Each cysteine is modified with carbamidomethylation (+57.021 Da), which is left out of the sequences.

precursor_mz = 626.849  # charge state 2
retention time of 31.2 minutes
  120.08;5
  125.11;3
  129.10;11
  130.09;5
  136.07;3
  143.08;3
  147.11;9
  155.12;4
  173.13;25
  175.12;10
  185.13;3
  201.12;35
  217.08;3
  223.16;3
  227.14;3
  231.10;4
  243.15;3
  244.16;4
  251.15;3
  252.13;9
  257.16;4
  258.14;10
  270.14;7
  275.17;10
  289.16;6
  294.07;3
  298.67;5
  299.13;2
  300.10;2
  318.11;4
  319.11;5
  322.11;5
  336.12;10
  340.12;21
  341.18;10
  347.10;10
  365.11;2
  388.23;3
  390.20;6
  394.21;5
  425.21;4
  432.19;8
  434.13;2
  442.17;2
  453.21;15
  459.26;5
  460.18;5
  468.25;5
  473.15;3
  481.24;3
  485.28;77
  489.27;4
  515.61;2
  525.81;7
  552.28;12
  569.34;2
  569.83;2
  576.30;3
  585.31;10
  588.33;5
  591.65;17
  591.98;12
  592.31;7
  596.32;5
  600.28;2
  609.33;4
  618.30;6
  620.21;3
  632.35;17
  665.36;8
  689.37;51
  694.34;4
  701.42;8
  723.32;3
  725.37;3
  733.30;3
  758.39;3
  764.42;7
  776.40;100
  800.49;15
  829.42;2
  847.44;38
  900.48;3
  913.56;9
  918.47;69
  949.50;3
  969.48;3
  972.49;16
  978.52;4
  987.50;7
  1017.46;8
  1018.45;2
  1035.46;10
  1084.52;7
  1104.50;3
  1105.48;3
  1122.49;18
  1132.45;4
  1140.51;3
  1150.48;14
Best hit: DSHLVIVVDQK
Match confidence: secure
Modified residues: none; Chemical formula: C55H93N15O18; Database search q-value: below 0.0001
Interpreted peaks: 340.12: b3; 800.49: y7; 453.21: b4; 552.28: b5; 129.10: y1-H2O; 275.17: y2; 258.14: y2-NH3; 913.56: y8; 147.11: y1; 701.42: y6; 665.36: b6; 764.42: b7; 525.81: y9 2+; 390.20: y3; 322.11: b3-H2O; 130.09: y1-NH3; 588.33: y5; 257.16: y2-H2O; 489.27: y4; 978.52: b9; 425.21: a4; 569.34: y10 2+

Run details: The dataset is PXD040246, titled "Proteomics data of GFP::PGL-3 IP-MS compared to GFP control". Species: Caenorhabditis elegans. The sample: material: embryos; treatment: heat stress (26 °C); extract: GFP-Trap immunoprecipitation. Digestion enzyme: trypsin. Setup: Orbitrap Exploris 480, HCD.